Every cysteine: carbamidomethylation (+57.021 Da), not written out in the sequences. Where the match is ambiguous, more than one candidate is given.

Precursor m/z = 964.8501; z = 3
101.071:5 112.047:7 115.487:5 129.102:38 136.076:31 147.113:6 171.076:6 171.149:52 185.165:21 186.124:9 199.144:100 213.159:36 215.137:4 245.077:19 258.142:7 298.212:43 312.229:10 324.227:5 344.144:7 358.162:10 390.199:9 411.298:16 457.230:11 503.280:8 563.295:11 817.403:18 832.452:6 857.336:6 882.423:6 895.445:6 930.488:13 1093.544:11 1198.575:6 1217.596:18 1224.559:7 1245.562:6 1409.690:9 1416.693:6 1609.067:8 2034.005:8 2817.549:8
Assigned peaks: 147.113 = y(1) +K | 390.199 = y(3) +NE | 503.280 = y(4) +L | 817.403 = y(7) +NAE | 930.488 = y(8) +I | 1093.544 = y(9) +Y | 1409.690 = y(12) +STQ | 199.144 = b(2) +VV | 298.212 = b(3) +V | 411.298 = b(4) +L | 129.102 = y(1)-18 | 258.142 = y(2)-18 | 457.230 = y(8)-17^2 | 171.149 = a(2) | 185.165 = int. VL-28 | 213.159 = int. VL | 245.077 = int. DE | 312.229 = int. VVL | 324.227 = int. PLL | 344.144 = int. VDE | 101.071 = imm Q | 136.076 = imm Y
Peptide call: VVVLVDEYDKPLLSTQYINAELNEK
Match confidence: 0.90
Monoisotopic mass: 2891.5168 Da
Precursor error: +4.0 ppm
Matched intensity: 77%
Neutral mass: 2891.528 Da

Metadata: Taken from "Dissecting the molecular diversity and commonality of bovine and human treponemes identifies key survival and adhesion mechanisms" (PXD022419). Experimental condition: organism: Treponema pedis; material: cell pellet. enzyme=trypsin. Measurements were performed with Q Exactive as the instrument.